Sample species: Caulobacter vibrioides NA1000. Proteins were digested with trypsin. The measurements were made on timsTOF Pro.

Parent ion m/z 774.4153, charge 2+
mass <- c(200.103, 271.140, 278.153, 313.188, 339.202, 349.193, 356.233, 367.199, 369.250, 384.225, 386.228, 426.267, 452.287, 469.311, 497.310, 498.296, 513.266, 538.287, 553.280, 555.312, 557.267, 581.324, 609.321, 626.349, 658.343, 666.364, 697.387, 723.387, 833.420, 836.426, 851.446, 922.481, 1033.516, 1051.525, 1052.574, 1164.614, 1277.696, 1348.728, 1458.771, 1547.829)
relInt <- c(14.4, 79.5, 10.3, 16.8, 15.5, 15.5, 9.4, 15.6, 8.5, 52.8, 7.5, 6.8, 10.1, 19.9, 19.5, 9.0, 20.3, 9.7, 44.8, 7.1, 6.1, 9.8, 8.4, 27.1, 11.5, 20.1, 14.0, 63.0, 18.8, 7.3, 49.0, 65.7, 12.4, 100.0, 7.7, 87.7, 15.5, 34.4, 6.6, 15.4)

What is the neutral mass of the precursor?
1546.816 Da, the result of (m/z minus 1.00728) times 2.

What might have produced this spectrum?
AQALLEAQGLGFAMK (confidence 99%)

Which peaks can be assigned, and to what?
b2 (200.103), b3 (271.140), y2 (278.153), QAL internal (313.188), y3 (349.193), b4-NH3 (367.199), b4 (384.225), a5 (469.311), b5 (497.310), y5 (553.280), b6-NH3 (609.321), b6 (626.349), y6 (666.364), b7 (697.387), y7 (723.387), y8 (851.446), y9 (922.481), y10-H2O (1033.516), y10 (1051.525), b11 (1052.574), y11 (1164.614), y12 (1277.696), y13 (1348.728), y14-H2O (1458.771), precursor (1547.829)

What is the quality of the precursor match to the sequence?
Calculated m/z: 774.4162; error: -1.1 ppm.

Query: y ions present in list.
y2, y3, y5, y6, y7, y8, y9, y10, y11, y12 and y13.

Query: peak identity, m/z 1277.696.
The signal at m/z 1277.696 is annotated y12: the last 12 residues (LLEAQGLGFAMK), charge 1+.